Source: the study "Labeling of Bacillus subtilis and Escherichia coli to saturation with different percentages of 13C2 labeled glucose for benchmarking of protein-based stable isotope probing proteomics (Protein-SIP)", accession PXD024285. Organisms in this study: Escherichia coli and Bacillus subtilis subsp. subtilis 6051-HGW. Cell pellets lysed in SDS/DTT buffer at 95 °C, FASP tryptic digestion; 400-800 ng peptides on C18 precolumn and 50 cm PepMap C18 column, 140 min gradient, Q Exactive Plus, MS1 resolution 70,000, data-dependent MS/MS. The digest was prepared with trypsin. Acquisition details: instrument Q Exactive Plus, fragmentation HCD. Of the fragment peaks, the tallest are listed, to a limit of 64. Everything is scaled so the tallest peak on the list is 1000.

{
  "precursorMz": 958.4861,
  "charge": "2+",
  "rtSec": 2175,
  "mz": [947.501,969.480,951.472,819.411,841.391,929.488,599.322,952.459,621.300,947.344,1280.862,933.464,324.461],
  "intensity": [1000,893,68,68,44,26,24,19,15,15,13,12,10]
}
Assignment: M(ox)SNLVTSVVKHDEERR
Match probability: 0.60
Identified fragments: 841.391 y6 | 929.488 b9-H2O | 947.501 b9 | 951.472 y7-H2O | 952.459 y7-NH3 | 969.480 y7